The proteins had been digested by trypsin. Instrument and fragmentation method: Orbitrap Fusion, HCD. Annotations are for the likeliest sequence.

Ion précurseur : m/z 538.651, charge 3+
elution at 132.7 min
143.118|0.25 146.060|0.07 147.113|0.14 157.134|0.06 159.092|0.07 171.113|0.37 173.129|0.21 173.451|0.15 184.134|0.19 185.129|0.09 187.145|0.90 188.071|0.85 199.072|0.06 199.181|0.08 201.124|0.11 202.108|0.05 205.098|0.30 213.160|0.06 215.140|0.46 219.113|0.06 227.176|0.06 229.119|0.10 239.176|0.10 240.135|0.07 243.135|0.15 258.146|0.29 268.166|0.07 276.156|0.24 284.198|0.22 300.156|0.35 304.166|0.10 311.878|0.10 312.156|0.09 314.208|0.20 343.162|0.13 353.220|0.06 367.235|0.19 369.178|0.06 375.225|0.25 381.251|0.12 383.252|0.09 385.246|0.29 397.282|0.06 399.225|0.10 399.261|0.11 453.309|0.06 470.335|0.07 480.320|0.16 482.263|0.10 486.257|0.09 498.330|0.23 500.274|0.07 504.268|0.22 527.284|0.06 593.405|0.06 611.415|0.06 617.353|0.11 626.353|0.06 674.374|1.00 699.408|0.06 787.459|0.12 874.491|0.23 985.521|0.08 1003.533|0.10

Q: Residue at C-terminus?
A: Lysine, i.e. K.

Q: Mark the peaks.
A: 143.12 = internal-VA-CO, 147.11 = y1, 157.13 = internal-AL-CO, 171.11 = internal-VA, 173.13 = internal-SL-CO, 185.13 = internal-AL, 187.15 = a2, 199.18 = internal-LL-CO, 201.12 = internal-SL, 213.16 = internal-LV, 215.14 = b2, 227.18 = internal-LL, 229.12 = internal-EV, 243.14 = internal-LE, 258.15 = y2-H2O, 276.16 = y2, 284.20 = internal-LVA, 300.16 = internal-GLE, 314.21 = b3, 367.24 = b4-H2O, 375.23 = y3, 385.25 = b4, 397.28 = internal-LVAL, 399.23 = internal-GLEV, 470.34 = a5, 480.32 = b5-H2O, 486.26 = y4-H2O, 498.33 = b5, 504.27 = y4, 593.41 = b6-H2O, 611.42 = b6, 617.35 = y5, 674.37 = y6, 787.46 = y7, 874.49 = y8, 985.52 = y9-H2O, 1003.53 = y9

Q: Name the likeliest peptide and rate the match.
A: TLVALLESLGLEVEK
Assignment confidence: near certain, 99%
Could also be: n/a

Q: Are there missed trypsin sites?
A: There are none.

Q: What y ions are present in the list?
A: y1, y2, y3, y4, y5, y6, y7, y8 and y9.

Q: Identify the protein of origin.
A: UDP-N-acetylglucosamine 1-carboxyvinyltransferase (murA, Q8RIQ1), residues 53 to 67.